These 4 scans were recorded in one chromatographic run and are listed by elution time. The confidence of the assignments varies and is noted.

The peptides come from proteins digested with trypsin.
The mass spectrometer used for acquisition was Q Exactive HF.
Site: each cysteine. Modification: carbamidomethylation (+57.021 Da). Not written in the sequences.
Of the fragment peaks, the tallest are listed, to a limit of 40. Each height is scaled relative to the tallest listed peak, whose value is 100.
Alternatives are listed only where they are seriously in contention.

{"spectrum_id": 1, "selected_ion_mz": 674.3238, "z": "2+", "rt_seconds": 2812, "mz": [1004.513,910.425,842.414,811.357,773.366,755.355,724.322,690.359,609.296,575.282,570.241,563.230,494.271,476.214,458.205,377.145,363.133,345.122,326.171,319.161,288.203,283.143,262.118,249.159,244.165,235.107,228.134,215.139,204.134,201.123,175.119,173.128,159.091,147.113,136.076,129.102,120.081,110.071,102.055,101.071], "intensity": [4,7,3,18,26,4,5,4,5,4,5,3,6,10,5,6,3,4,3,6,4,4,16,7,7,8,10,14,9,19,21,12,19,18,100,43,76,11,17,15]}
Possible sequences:
- VDFNVPLDEN[+0.9840]GK [0.98]
Peak annotations: F immonium = 120.08 | y_1-H2O = 129.10 | y_7 = 773.37 | y_1 = 147.11 | E immonium = 102.06 | b_4 = 476.21 | y_2 = 204.13 | DFN internal = 377.15 | y_3 = 319.16 | PLDEN[+0.9840] internal = 570.24 | b_4-H2O = 458.21 | y_7-H2O = 755.36 | b_5 = 575.28 | y_5 = 563.23 | PLD internal = 326.17

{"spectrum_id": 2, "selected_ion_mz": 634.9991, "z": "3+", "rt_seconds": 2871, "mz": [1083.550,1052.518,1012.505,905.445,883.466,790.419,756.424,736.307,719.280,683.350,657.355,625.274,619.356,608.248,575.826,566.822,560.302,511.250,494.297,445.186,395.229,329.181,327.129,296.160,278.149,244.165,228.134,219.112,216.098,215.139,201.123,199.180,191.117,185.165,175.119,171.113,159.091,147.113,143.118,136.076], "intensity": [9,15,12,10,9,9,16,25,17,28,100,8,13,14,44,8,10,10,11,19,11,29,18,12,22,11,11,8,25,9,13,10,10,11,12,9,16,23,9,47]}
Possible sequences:
- CGINYQPPTVVPAGDLAK selected as M+3 [0.60]
- none of these [0.40]
Peak annotations: Y immonium = 136.08 | b_6 = 736.31 | y_1 = 147.11 | PPT-H2O internal = 278.15 | b_4 = 445.19 | b_6-NH3 = 719.28 | b_5 = 608.25 | y_2-NH3 = 201.12 | PPT internal = 296.16 | PPTVV internal = 494.30 | PPTV internal = 395.23

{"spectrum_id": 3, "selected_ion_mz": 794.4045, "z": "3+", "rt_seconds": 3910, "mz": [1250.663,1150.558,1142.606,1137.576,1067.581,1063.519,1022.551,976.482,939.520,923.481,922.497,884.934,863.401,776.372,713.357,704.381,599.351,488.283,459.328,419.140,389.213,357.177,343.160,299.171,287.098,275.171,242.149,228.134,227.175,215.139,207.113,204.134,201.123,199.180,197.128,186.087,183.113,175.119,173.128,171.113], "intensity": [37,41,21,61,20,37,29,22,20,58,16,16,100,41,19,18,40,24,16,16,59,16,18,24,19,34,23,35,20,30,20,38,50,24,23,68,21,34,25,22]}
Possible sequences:
- GQTGQQLLLGAYSSLSCQVNAGK selected as M+1 [0.99]
Peak annotations: y_8 = 863.40 | b_2 = 186.09 | y_4 = 389.21 | SL internal = 201.12 | y_7 = 776.37 | y_11 = 1150.56 | y_2 = 204.13 | y_10 = 1063.52 | QV internal = 228.13 | y_3 = 275.17 | SL-CO internal = 173.13 | LL-CO internal = 199.18 | y_5 = 488.28 | QL internal = 242.15 | LG internal = 171.11 | y_9 = 976.48 | SL-H2O internal = 183.11 | b_9 = 939.52 | LL internal = 227.18 | b_11 = 1067.58 | b_7 = 713.36 | b_9-NH3 = 922.50

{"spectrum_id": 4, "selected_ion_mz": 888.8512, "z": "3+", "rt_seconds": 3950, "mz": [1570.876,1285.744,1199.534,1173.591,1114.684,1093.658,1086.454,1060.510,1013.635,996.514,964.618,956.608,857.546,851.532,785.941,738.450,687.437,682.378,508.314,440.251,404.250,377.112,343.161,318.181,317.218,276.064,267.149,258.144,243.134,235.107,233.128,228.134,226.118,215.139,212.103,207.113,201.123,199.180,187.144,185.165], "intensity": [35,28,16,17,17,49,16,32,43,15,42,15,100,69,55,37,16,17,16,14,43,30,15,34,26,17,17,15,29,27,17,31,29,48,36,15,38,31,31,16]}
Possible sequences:
- GILKPGATIIEPTSGNTGVGLALVSAVK selected as M+1 [0.45]
- GLLKPGATIIEPTSGNTGVGLALVSAVK selected as M+1 [0.45]
Peak annotations for the first candidate: y_9 = 857.55 | b_9 = 851.53 | y_17++ = 785.94 | b_11 = 1093.66 | TI internal = 215.14 | y_4 = 404.25 | y_11 = 1013.64 | b_10 = 964.62 | b_8 = 738.45 | y_17 = 1570.88 | TI-CO internal = 187.14 | PGA internal = 226.12 | IE internal = 243.13 | y_14 = 1285.74 | y_3 = 317.22 | y_12 = 1114.68 | y_7 = 687.44 | PTSG internal = 343.16 | TGV internal = 258.14 | y_10 = 956.61 | PGATI internal = 440.25